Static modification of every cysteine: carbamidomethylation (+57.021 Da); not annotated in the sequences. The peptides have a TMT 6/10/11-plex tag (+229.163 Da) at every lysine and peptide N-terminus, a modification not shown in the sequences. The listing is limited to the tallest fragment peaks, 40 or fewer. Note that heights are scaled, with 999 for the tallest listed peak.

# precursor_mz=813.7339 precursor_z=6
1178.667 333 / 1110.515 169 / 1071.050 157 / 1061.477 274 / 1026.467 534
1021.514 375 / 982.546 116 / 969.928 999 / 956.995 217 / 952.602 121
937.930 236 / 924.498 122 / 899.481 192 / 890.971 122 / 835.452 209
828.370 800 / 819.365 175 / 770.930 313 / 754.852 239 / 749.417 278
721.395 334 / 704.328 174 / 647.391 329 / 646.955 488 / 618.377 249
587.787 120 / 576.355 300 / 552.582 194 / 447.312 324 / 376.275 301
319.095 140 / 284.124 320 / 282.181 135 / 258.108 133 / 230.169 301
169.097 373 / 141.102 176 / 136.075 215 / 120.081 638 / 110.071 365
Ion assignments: 376.275 y1 +K, 447.312 y2 +A, 576.355 y3 +E, 647.391 y4 +A, 924.498 y6 +NY, 721.395 y8++ +CK, 770.930 y9++ +V, 835.452 y10++ +E, 899.481 y11++ +Q, 956.995 y12++ +D, 1021.514 y13++ +E, 1071.050 y14++ +V, 704.328 b10++, 754.852 b11++ +T, 828.370 b12++ +M(+15.99), 552.582 b12+++, 969.928 b15++ +PAD, 646.955 b15+++, 1026.467 b16++ +L, 1110.515 b18++ +PA, 890.971 y11-NH3++, 819.365 b12-H2O++, 141.102 PA-CO internal, 169.097 PA internal, 258.108 QE internal, 282.181 LPA internal, 284.124 PAD internal, 110.071 imm H, 120.081 imm F, 136.075 imm Y, 230.169 tag ion
Possible sequences:
1) AHCLSEVEHDTM(+15.99)PADLPAIAADFVEDQEVCKNYAEAK (prob. 99%)
Modifications: oxidation on M12 | Chemical formula: C202[13C]12H333N50[15N]3O70S3 | Theoretical neutral mass: 4876.3603 Da | Error: -0.1 ppm | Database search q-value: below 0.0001 | From protein: Albumin (Alb, P07724)

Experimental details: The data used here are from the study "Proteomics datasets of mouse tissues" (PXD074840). Species sampled: Mus musculus. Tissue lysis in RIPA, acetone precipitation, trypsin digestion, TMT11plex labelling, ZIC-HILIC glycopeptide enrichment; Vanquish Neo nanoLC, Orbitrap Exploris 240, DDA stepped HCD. The sample: strain: C57BL/6N; sex: male and female mixed in TMT set. Digestion was done with trypsin. Fragment spectra were generated by HCD and measured on Orbitrap Exploris 240.